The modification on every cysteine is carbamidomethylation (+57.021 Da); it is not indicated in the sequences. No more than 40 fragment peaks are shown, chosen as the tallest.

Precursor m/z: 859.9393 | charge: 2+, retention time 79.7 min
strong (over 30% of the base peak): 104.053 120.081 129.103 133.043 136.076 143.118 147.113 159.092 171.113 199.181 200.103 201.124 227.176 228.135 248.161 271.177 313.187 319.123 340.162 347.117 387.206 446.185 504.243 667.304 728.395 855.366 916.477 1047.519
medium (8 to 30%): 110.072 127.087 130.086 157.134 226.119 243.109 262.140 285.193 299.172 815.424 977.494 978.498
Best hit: ILCWVMTSPQNLEK
Certainty: 90%
Runners-up: none found
Modified residues: only the fixed ones | Formula: C76H123N19O22S2 | Calculated mass: 1717.8531 Da | Precursor mass error: +6.3 ppm | Bond coverage: 7 of 13 | Protein's organism: Mus musculus | Precursor neutral mass: 1717.864 Da
Peak annotations: 133.043 = C(cam) immonium | 728.395 = y6 | 129.103 = y1-H2O | 199.181 = a2 | 387.206 = b3 | 227.176 = b2 | 159.092 = W immonium | 446.185 = internal CWV | 147.113 = y1 | 1047.519 = y9 | 104.053 = M immonium | 916.477 = y8 | 340.162 = internal PQN | 130.086 = y1-NH3 | 815.424 = y7

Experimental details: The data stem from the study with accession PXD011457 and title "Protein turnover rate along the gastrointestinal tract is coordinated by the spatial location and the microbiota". The specimen is from Mus musculus. Sample conditions: fraction: SAX fraction pH 3. Proteins were digested with trypsin. Acquired with HCD fragmentation.